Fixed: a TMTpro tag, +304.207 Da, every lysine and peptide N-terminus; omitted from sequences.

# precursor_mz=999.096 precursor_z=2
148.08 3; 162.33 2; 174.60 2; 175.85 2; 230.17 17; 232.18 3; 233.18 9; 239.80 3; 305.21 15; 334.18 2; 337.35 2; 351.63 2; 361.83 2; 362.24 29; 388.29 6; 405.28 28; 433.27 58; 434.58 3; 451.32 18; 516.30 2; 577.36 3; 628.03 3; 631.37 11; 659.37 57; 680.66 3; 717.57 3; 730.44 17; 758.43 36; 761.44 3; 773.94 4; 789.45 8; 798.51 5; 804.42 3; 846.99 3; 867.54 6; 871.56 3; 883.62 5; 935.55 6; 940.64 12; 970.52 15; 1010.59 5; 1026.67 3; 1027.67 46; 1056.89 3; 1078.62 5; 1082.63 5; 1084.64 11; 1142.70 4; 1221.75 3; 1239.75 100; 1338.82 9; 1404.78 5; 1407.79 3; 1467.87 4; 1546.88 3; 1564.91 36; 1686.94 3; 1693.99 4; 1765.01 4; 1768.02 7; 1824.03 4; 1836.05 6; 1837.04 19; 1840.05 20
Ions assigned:
451.32  y1+ +K
883.62  y2+ +K
940.64  y3+ +G
1027.67  y4+ +S
1142.70  y5+ +D
1239.75  y6+ +P
1338.82  y7+ +V
1467.87  y8+ +E
1564.91  y9+ +P
362.24  b1+ +G
433.27  b2+ +A
659.37  b4+ +PE
758.43  b5+ +V
970.52  b7+ +PD
773.94  b10++ +SGK
1221.75  y6-H2O+
405.28  a2+
631.37  a4+
730.44  a5+
577.36  internal-SGK
789.45  internal-PDSGK
305.21  whole tag
Putative IDs:
* GAPEVPDSGKK [99%]
Modifications: only the fixed ones
Calculated mass: 1996.1775 Da
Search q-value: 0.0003
Source protein: Triadin (Trdn, E9Q9K5)
Protein's organism: Mus musculus
Precursor neutral mass: 1996.177 Da
Residues whose order the peaks leave open: none

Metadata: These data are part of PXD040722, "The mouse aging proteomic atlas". This sample is of Mus musculus origin. Recorded for this sample: strain: C57BL/6J; genotype: wild type; mixed in run: ages 6, 15, 24 and 30 months. Cleaved with trypsin. Mass spectrometer: Orbitrap Fusion Lumos.